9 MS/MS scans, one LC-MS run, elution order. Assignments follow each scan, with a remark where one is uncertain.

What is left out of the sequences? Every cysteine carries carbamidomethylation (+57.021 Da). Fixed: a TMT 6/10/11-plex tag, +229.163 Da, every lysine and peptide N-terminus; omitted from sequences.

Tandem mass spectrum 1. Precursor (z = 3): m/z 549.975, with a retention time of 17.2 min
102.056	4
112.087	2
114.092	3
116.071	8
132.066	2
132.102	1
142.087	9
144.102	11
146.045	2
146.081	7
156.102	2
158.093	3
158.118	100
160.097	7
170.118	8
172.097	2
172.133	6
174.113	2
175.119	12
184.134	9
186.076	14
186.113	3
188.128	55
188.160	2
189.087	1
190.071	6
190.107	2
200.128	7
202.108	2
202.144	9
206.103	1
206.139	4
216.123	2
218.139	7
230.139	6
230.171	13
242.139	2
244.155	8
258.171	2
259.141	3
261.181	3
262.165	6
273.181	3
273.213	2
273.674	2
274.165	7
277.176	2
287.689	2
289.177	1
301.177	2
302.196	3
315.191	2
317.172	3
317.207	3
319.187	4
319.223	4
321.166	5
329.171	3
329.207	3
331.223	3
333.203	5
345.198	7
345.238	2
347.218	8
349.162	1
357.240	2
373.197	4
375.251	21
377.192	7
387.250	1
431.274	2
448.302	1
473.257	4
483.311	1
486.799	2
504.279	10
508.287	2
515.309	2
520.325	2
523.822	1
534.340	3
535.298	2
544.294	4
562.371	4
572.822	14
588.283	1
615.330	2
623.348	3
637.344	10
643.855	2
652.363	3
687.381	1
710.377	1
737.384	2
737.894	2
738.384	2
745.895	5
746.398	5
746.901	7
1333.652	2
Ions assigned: 102.06 [imm. E] | 112.09 [imm. R-17] | 158.09 [y1-17] | 175.12 [y1] | 230.17 [cleaved tag] | 259.14 [y2-17] | 345.20 [b1] | 473.26 [b2] | 486.80 [b5^2] | 504.28 [y4] | 508.29 [y7-18^2] | 515.31 [b6^2] | 544.29 [b3] | 572.82 [b7^2] | 615.33 [b4] | 637.34 [b8^2] | 643.86 [y10-17^2] | 652.36 [y10^2]
Suggested sequence: DQAAKGDEVTR (90%)

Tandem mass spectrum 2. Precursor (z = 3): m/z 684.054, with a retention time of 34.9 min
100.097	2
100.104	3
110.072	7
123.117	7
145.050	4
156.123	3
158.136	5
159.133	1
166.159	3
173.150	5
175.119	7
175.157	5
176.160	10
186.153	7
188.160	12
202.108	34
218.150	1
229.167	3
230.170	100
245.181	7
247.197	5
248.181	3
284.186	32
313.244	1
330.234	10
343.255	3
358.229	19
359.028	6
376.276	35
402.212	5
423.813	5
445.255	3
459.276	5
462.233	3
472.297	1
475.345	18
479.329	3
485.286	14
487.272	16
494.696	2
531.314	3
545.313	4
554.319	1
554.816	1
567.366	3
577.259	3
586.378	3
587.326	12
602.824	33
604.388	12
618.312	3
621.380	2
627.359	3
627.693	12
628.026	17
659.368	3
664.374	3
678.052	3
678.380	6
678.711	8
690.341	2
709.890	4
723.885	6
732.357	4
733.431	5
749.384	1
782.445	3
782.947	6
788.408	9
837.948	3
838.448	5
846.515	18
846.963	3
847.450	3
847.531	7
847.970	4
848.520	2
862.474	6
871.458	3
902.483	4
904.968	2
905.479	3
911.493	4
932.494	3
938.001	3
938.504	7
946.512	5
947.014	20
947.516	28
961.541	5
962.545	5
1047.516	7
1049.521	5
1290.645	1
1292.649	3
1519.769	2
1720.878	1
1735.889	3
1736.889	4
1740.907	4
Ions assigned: 230.17 [cleaved tag] | 330.23 [a1] | 358.23 [b1] | 376.28 [y1] | 459.28 [a2] | 475.35 [y2] | 487.27 [b2] | 545.31 [b5^2] | 586.38 [y3-18] | 602.82 [b6^2] | 604.39 [y3] | 618.31 [b3] | 659.37 [b7^2] | 678.05 [p-18^3] | 678.38 [p-17^3] | 678.71 [p-17^3 13C] | 723.89 [b8^2] | 732.36 [b4] | 733.43 [y4] | 782.45 [y9^2] | 788.41 [b9^2] | 837.95 [b10^2] | 838.45 [y10-17^2] | 846.52 [y5] | 846.96 [y10^2] | 961.54 [y6] | 962.55 [y6 13C]
Suggested sequence: QEMNKDLEEVK (99%)

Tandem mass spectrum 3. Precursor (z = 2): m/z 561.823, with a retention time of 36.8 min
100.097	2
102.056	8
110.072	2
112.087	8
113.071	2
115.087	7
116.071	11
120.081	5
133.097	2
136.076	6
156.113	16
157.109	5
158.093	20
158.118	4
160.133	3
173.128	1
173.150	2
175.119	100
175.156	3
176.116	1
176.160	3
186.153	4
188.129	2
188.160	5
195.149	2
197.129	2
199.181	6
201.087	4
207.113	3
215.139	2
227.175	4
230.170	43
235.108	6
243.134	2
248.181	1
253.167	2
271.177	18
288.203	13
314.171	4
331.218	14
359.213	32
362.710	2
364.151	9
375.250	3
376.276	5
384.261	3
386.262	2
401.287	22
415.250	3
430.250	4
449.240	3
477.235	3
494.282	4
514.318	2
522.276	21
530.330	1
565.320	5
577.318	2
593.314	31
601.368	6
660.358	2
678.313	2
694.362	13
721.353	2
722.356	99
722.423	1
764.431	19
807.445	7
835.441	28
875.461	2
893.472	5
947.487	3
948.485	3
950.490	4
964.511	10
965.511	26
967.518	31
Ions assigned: 102.06 [imm. E] | 112.09 [imm. R-17] | 136.08 [imm. Y] | 157.11 [y1-18] | 158.09 [y1-17] | 175.12 [y1] | 199.18 [internal II-28] | 201.09 [internal AE] | 207.11 [internal YA-28] | 215.14 [internal EI-28] | 227.18 [internal II] | 230.17 [cleaved tag] | 235.11 [internal YA] | 243.13 [internal EI] | 271.18 [y2-17] | 288.20 [y2] | 314.17 [internal AEI] | 331.22 [a1] | 359.21 [b1] | 364.15 [internal YAE] | 384.26 [y3-17] | 401.29 [y3] | 477.24 [internal YAEI] | 494.28 [a2] | 522.28 [b2] | 530.33 [y4] | 565.32 [a3] | 593.31 [b3] | 601.37 [y5] | 694.36 [a4] | 722.36 [b4] | 764.43 [y6] | 807.45 [a5] | 835.44 [b5]
Suggested sequence: EYAEIIR (50%) or EYAELLR (50%)
I/L variants: identical fragment masses.

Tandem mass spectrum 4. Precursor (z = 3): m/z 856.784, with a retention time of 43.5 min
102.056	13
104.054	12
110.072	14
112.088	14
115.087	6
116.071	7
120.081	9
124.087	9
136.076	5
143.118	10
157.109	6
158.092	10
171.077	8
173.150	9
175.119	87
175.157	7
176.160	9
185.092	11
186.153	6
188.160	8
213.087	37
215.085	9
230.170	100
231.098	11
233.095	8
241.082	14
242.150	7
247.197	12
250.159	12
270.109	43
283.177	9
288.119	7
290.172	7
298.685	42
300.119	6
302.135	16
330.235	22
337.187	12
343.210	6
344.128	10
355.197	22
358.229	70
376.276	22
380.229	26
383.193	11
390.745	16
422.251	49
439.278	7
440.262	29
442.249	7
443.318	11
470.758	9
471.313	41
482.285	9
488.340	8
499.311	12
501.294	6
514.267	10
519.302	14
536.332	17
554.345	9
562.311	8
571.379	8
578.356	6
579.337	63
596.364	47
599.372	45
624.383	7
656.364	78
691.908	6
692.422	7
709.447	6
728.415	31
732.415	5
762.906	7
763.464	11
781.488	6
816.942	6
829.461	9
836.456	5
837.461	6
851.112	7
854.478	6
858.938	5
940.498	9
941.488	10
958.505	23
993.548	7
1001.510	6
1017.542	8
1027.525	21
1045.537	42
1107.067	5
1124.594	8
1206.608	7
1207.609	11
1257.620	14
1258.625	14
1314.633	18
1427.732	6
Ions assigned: 102.06 [imm. E] | 104.05 [imm. M] | 112.09 [imm. R-17] | 157.11 [y1-18] | 158.09 [y1-17] | 175.12 [y1] | 185.09 [internal SP] | 213.09 [internal PD] | 215.09 [internal MT-18] | 230.17 [cleaved tag] | 231.10 [internal ET] | 233.10 [internal MT] | 242.15 [internal LQ] | 250.16 [y4^2] | 270.11 [internal PDG] | 290.17 [y5-17^2] | 298.69 [y5^2] | 300.12 [internal SPD] | 302.14 [internal TEA] | 330.24 [a1] | 358.23 [b1] | 383.19 [internal PDGI] | 390.75 [y7^2] | 422.25 [internal PPAR] | 443.32 [a2] | 471.31 [b2] | 482.29 [y4-17] | 499.31 [y4] | 562.31 [y10-18^2] | 571.38 [a3] | 579.34 [y5-17] | 596.36 [y5] | 599.37 [b3] | 656.36 [y12^2] | 692.42 [y6-17] | 709.45 [y6] | 728.42 [b4] | 763.46 [y7-17] | 851.11 [p-17^3] | 940.50 [b6-18] | 941.49 [b6-17] | 958.51 [b6] | 993.55 [y9-17] | 1017.54 [a7] | 1027.53 [b7-18] | 1045.54 [b7] | 1257.62 [b9] | 1258.63 [b9 13C] | 1314.63 [b10] | 1427.73 [b11]
Suggested sequence: QLQEETSPDGIMTEALPPARR (99%)

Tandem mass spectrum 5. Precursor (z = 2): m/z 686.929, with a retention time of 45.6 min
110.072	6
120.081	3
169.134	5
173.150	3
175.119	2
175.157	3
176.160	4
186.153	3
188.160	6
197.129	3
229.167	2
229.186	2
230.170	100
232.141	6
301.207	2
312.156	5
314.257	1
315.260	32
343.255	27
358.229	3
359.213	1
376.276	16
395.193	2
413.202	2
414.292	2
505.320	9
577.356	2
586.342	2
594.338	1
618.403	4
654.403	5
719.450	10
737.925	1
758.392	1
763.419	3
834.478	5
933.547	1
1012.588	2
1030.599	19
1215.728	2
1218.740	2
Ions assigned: 169.13 [internal PV-28] | 197.13 [internal PV] | 230.17 [cleaved tag] | 312.16 [internal PVD] | 315.26 [a1] | 343.26 [b1] | 376.28 [y1] | 413.20 [internal PVDT] | 505.32 [y2] | 618.40 [y3] | 654.40 [b4] | 719.45 [y4] | 834.48 [y5] | 933.55 [y6] | 1012.59 [y7-18] | 1030.60 [y7]
Suggested sequence: IPVDTLEK (99%)

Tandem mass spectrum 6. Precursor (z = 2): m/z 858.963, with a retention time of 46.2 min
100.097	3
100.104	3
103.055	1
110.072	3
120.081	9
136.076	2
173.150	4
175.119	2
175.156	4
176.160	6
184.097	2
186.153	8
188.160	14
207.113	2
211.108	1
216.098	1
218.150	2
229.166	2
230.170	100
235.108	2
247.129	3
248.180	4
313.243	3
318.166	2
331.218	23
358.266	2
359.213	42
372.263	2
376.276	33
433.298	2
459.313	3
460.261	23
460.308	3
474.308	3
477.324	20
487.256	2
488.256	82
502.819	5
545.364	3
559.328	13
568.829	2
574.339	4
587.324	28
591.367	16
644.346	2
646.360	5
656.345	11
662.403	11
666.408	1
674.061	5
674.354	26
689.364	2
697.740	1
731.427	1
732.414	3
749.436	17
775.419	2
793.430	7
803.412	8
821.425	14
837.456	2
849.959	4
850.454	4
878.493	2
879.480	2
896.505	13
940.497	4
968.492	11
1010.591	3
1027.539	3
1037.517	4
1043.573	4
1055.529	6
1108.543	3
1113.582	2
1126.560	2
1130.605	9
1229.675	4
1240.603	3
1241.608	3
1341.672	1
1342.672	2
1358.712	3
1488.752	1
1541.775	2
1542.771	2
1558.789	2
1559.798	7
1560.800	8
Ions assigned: 120.08 [imm. F] | 207.11 [internal SF-28] | 216.10 [internal NT] | 230.17 [cleaved tag] | 235.11 [internal SF] | 331.22 [a1] | 358.27 [y1-18] | 359.21 [b1] | 376.28 [y1] | 459.31 [y2-18] | 460.26 [a2] | 477.32 [y2] | 488.26 [b2] | 559.33 [a3] | 574.34 [y3-17] | 587.32 [b3] | 591.37 [y3] | 646.36 [a4] | 656.35 [b4-18] | 662.40 [y4] | 674.35 [b4] | 731.43 [y5-18] | 732.41 [y5-17] | 749.44 [y5] | 793.43 [a5] | 803.41 [b5-18] | 821.43 [b5] | 849.96 [p-18^2] | 850.45 [p-17^2] | 878.49 [y6-18] | 879.48 [y6-17] | 896.51 [y6] | 940.50 [a6] | 968.49 [b6] | 1037.52 [b7-18] | 1043.57 [y7] | 1055.53 [b7] | 1108.54 [b8-18] | 1113.58 [y8-17] | 1126.56 [b8] | 1130.61 [y8] | 1229.68 [y9] | 1240.60 [b9] | 1241.61 [b9 13C] | 1358.71 [y10]
Suggested sequence: EEVSFFSANTK (99%)

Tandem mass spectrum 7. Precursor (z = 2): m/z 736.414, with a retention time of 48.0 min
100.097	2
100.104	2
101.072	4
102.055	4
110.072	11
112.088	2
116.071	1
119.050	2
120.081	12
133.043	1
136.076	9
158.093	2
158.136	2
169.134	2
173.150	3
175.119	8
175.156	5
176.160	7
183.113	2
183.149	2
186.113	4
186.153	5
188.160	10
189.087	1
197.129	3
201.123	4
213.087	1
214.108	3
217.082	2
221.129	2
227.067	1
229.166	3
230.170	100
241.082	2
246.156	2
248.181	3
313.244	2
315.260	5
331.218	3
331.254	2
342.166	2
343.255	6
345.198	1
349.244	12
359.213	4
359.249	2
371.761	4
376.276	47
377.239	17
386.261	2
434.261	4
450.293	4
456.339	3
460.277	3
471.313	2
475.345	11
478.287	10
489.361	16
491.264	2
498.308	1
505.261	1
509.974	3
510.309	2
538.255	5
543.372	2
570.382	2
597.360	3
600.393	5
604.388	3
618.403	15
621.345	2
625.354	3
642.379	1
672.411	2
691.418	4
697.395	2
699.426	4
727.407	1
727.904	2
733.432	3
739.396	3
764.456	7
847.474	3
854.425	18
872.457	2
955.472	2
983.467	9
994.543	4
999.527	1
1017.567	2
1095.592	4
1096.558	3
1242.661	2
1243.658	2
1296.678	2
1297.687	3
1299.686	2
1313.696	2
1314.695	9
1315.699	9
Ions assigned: 102.06 [imm. E] | 120.08 [imm. F] | 230.17 [cleaved tag] | 349.24 [a1] | 359.25 [y1-17] | 376.28 [y1] | 377.24 [b1] | 450.29 [a2] | 460.28 [b2-18] | 478.29 [b2] | 489.36 [y2] | 597.36 [a3] | 600.39 [y3-18] | 618.40 [y3] | 625.35 [b3] | 727.41 [p-18^2] | 727.90 [p-17^2] | 733.43 [y4] | 739.40 [b4] | 847.47 [y5] | 854.43 [b5] | 955.47 [a6] | 983.47 [b6] | 994.54 [y6] | 1095.59 [y7] | 1096.56 [b7]
Suggested sequence: FTFNDEIK (99%)

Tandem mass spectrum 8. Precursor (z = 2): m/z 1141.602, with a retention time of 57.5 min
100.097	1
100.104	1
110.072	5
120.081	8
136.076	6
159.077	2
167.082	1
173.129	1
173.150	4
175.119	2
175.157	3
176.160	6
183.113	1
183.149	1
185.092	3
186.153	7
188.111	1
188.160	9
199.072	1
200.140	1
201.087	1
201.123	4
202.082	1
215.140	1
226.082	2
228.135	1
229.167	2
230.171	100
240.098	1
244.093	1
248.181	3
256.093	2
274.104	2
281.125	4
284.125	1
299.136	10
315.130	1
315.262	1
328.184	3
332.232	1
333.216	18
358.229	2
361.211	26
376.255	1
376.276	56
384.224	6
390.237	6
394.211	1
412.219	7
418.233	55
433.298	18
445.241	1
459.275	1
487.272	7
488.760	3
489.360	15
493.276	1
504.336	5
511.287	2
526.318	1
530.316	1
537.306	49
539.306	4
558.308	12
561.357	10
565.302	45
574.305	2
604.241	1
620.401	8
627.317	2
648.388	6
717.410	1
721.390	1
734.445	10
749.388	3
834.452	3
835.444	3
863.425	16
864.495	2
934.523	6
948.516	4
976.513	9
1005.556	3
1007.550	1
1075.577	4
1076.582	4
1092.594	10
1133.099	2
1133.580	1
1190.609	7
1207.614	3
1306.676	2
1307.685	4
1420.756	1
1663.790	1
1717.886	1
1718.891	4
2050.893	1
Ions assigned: 120.08 [imm. F] | 159.08 [internal SA] | 167.08 [internal PS-18] | 185.09 [internal PS] | 200.14 [internal NI-28] | 201.09 [internal AE] | 202.08 [internal SN] | 226.08 [internal EN-18] | 228.14 [internal NI] | 230.17 [cleaved tag] | 244.09 [internal EN] | 256.09 [internal DSA-18] | 274.10 [internal DSA] | 281.13 [internal PSN-18] | 299.14 [internal PSN] | 315.13 [internal AEN] | 328.18 [internal IVD] | 333.22 [a1] | 361.21 [b1] | 376.28 [y1] | 390.24 [a2] | 412.22 [internal PSNI] | 418.23 [b2] | 489.36 [y2] | 511.29 [internal PSNIV] | 537.31 [a3] | 565.30 [b3] | 620.40 [y3] | 721.39 [a5] | 734.45 [y4] | 749.39 [b5] | 863.43 [b6] | 934.52 [y6] | 948.52 [a7] | 976.51 [b7] | 1005.56 [y7] | 1075.58 [b8] | 1076.58 [b8 13C] | 1092.59 [y8] | 1190.61 [b9] | 1207.61 [y9] | 1306.68 [y10] | 1717.89 [y14]
Suggested sequence: MGFPSNIVDSAAENMIK (99%)

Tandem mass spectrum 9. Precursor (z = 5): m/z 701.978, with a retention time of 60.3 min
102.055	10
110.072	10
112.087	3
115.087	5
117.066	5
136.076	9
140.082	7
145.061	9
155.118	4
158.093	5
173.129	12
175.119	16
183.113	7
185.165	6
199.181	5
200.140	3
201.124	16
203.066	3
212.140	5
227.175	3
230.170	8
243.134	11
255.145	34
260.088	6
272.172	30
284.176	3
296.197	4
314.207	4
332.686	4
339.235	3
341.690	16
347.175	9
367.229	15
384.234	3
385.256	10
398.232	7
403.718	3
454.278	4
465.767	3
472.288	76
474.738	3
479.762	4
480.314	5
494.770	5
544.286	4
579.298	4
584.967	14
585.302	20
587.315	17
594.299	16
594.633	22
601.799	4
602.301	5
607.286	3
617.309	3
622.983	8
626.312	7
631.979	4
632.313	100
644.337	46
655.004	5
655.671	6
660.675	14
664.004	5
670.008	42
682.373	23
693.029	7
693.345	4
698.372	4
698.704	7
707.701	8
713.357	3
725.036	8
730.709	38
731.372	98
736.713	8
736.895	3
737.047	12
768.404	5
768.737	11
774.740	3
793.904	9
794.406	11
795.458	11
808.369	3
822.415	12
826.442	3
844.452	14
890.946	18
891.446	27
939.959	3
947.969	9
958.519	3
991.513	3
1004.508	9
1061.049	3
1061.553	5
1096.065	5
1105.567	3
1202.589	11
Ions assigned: 102.06 [imm. E] | 110.07 [imm. H] | 112.09 [imm. R-17] | 117.07 [internal SG-28] | 136.08 [imm. Y] | 145.06 [internal SG] | 158.09 [y1-17] | 173.13 [internal IS-28] | 175.12 [y1] | 183.11 [internal IS-18] | 199.18 [internal LI-28] | 201.12 [internal IS] | 203.07 [internal SD] | 227.18 [internal LI] | 230.17 [cleaved tag] | 243.13 [internal LE] | 255.15 [y2-17] | 260.09 [internal SGD] | 272.17 [y2] | 284.18 [b3^2] | 296.20 [internal LIS-18] | 314.21 [internal LIS] | 332.69 [b4-18^2] | 339.24 [a1] | 341.69 [b4^2] | 367.23 [b1] | 385.26 [y3] | 398.23 [b5^2] | 454.28 [y4-18] | 472.29 [y4] | 479.76 [b6^2] | 480.31 [b2] | 544.29 [b7^2] | 587.32 [y5] | 594.30 [b13^3] | 594.63 [b13^3 13C] | 601.80 [b8^2] | 602.30 [b8^2 13C] | 632.31 [b14^3] | 644.34 [y6] | 670.01 [b15^3] | 682.37 [b4] | 698.37 [p-18^5] | 707.70 [b16^3] | 713.36 [y7-18] | 731.37 [y7] | 736.71 [b17^3] | 737.05 [b17^3 13C] | 793.90 [b11^2] | 794.41 [b11^2 13C] | 795.46 [b5] | 822.42 [b12^2] | 826.44 [y8-18] | 844.45 [y8] | 890.95 [b13^2] | 891.45 [b13^2 13C] | 947.97 [b14^2] | 958.52 [b6] | 1004.51 [b15^2] | 1061.05 [b16^2] | 1061.55 [b16^2 13C] | 1202.59 [b8]
Suggested sequence: HISDLYEDLRDGHNLISLLEVLSGDSLPR (99%)

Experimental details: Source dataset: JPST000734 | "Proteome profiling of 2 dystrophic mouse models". The sample was prepared from Mus musculus. Sample details: strain: C57BL/6 background; material: tibialis anterior muscle; health: mixed: healthy and Duchenne muscular dystrophy models; multiplexed genotypes: wild type, mdx, mdx52 (3 mice each); fraction: IEF fraction 45. Enzyme used for proteolysis: trypsin. Spectra were recorded on Q Exactive using HCD fragmentation.